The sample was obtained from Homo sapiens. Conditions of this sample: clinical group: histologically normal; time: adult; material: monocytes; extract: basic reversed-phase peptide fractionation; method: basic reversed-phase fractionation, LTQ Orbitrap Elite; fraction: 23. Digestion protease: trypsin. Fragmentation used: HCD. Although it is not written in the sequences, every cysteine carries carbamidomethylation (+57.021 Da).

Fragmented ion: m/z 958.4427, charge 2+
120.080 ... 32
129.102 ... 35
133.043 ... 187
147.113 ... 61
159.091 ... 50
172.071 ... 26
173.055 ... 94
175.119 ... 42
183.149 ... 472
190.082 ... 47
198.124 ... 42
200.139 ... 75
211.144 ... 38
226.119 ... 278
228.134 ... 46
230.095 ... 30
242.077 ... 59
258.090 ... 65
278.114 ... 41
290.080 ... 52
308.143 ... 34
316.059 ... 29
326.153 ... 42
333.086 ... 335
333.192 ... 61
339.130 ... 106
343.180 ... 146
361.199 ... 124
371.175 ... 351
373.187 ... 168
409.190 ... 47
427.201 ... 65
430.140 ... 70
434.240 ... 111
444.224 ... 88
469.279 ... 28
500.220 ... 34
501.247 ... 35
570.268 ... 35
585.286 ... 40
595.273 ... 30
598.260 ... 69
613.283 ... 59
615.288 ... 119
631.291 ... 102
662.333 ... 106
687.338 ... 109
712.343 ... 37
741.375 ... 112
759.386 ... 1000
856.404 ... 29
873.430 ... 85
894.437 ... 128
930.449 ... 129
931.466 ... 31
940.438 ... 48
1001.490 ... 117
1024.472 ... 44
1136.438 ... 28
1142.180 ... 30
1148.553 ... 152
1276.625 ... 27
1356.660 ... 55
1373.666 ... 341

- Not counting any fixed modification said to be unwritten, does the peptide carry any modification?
  Yes, the peptide carries carbamylation on the N-terminus.

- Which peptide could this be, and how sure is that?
  [Carbamyl]-ECPIPQFAGNPPMTWK
Match confidence: firm

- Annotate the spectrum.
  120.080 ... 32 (F immonium)
129.102 ... 35 (y1-H2O+)
133.043 ... 187 (C(cam) immonium)
147.113 ... 61 (y1+)
159.091 ... 50 (W immonium)
172.071 ... 26 (int(GN))
173.055 ... 94 (b1+)
175.119 ... 42 (?)
183.149 ... 472 (int(PI-CO))
190.082 ... 47 (?)
198.124 ... 42 (int(PQ-CO))
200.139 ... 75 (?)
211.144 ... 38 (int(PI))
226.119 ... 278 (int(PQ))
228.134 ... 46 (?)
230.095 ... 30 (int(CP-CO))
242.077 ... 59 (?)
258.090 ... 65 (int(CP))
278.114 ... 41 (?)
290.080 ... 52 (?)
308.143 ... 34 (?)
316.059 ... 29 (?)
326.153 ... 42 (int(PPM))
333.086 ... 335 (b2+)
333.192 ... 61 (y2+)
339.130 ... 106 (?)
343.180 ... 146 (?)
361.199 ... 124 (?)
371.175 ... 351 (int(CPI))
373.187 ... 168 (int(PQF))
409.190 ... 47 (?)
427.201 ... 65 (int(PPMT))
430.140 ... 70 (b3+)
434.240 ... 111 (y3+)
444.224 ... 88 (int(PQFA))
469.279 ... 28 (?)
500.220 ... 34 (?)
501.247 ... 35 (y9++)
570.268 ... 35 (?)
585.286 ... 40 (?)
595.273 ... 30 (?)
598.260 ... 69 (?)
613.283 ... 59 (int(PPMTW))
615.288 ... 119 (int(PQFAGN))
631.291 ... 102 (?)
662.333 ... 106 (y5+)
687.338 ... 109 (y12++)
712.343 ... 37 (?)
741.375 ... 112 (y6-H2O+)
759.386 ... 1000 (y6+)
856.404 ... 29 (y7-NH3+)
873.430 ... 85 (y7+)
894.437 ... 128 (?)
930.449 ... 129 (y8+)
931.466 ... 31 (?)
940.438 ... 48 (?)
1001.490 ... 117 (y9+)
1024.472 ... 44 (?)
1136.438 ... 28 (?)
1142.180 ... 30 (?)
1148.553 ... 152 (y10+)
1276.625 ... 27 (y11+)
1356.660 ... 55 (?)
1373.666 ... 341 (y12+)

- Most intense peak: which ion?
  Ion: y6+. m/z: 759.386. Corresponds to the last 6 residues (PPMTWK), charge 1+.